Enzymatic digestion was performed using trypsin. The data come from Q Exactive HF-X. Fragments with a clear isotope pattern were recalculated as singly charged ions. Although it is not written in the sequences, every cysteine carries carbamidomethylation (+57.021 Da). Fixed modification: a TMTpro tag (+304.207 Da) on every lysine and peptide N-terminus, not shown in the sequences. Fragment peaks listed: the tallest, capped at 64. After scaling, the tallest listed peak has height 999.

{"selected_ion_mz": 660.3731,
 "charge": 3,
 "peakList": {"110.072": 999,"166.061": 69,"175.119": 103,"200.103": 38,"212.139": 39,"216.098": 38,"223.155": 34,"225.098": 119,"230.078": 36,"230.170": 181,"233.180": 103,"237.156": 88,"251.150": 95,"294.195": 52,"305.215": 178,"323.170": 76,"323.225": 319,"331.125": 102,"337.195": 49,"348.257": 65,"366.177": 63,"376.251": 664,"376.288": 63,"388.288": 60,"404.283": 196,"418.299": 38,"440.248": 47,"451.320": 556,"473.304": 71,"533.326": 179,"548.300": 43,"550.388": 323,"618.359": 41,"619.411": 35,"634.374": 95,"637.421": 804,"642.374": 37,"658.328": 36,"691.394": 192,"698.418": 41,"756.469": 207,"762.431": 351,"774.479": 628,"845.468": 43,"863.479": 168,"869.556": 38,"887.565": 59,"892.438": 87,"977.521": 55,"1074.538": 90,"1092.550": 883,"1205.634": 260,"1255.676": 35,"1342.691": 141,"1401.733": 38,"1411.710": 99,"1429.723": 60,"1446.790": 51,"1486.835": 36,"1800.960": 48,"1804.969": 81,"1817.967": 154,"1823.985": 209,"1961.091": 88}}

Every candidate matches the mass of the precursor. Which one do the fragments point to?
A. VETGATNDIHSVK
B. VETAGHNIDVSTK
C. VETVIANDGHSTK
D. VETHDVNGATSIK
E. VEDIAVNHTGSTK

Candidate A, VETGATNDIHSVK. Matches (b and y ions) = 17 for A, 6 for B, 5 for C, 5 for D and 4 for E.

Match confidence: firm, 99%
Peak annotations:
110.072 imm(H)
216.098 internal TN
223.155 internal IH-28
225.098 internal HS
230.078 internal ND
251.150 internal IH
305.215 cleaved tag
331.125 internal TND
366.177 internal DIH
376.288 a1
404.283 b1
451.320 y1
533.326 b2
550.388 y2
619.411 y3-18
634.374 b3
637.421 y3
691.394 b4
756.469 y4-18
762.431 b5
774.479 y4
845.468 b6-18
863.479 b6
869.556 y5-18
887.565 y5
977.521 b7
1074.538 b8-18
1092.550 b8
1205.634 b9
1342.691 b10
1401.733 a11
1411.710 b11-18
1429.723 b11
1446.790 y11